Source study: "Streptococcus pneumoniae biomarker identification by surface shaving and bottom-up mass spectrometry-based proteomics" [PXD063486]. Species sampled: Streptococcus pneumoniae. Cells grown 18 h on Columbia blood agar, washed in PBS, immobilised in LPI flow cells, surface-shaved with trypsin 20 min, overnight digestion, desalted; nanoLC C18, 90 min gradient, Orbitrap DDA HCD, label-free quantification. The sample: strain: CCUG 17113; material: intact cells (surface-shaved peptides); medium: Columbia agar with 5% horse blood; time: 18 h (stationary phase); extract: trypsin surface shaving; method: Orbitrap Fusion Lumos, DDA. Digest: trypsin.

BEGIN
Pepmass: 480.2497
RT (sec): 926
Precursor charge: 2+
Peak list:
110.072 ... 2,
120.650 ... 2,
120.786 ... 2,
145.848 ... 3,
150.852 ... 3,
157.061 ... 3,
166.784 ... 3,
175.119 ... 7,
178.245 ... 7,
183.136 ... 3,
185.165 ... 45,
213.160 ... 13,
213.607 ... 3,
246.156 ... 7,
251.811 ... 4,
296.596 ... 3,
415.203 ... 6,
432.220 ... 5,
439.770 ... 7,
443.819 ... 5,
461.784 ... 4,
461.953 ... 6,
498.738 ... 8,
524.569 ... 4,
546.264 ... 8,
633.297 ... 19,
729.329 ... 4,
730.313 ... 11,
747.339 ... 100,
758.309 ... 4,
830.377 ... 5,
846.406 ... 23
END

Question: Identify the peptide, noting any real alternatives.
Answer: IVNSNGEAR 99%

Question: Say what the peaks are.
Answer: 175.119: y1, 185.165: a2, 213.160: b2, 246.156: y2, 432.220: y4, 546.264: y5, 633.297: y6, 729.329: y7-H2O, 730.313: y7-NH3, 747.339: y7, 846.406: y8

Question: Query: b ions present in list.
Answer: b2.